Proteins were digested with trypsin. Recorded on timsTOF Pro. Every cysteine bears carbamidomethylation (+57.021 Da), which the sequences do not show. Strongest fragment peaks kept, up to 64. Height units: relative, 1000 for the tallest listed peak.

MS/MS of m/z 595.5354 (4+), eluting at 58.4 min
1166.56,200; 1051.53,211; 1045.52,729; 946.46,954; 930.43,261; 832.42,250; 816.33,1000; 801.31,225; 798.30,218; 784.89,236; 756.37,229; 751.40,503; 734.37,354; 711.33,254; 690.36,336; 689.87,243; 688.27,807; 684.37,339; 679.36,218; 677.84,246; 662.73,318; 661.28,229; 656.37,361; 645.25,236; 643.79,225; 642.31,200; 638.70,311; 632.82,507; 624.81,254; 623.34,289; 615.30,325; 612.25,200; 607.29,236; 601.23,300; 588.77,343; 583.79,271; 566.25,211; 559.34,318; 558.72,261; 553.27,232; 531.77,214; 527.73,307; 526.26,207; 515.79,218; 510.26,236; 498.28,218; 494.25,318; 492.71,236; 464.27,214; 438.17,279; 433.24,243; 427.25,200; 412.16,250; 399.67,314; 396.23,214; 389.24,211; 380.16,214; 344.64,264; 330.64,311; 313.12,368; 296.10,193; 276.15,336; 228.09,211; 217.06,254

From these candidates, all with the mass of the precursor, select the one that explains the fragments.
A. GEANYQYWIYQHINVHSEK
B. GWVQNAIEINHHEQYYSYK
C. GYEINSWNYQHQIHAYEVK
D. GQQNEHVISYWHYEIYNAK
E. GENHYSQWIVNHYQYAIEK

E, namely GENHYSQWIVNHYQYAIEK. For the b and y ions, the match counts are 1 for A, 1 for B, 0 for C, 0 for D and 12 for E.

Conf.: 0.99
Peak labels: y2 = 276.15 | b6++ = 344.64 | y3 = 389.24 | b7-H2O++ = 399.67 | b4 = 438.17 | b8-H2O++ = 492.71 | y8++ = 526.26 | b5 = 601.23 | y5 = 623.34 | y10++ = 632.82 | b6 = 688.27 | y6-NH3 = 734.37 | y6 = 751.40 | b7-H2O = 798.30 | b7 = 816.33 | y8 = 1051.53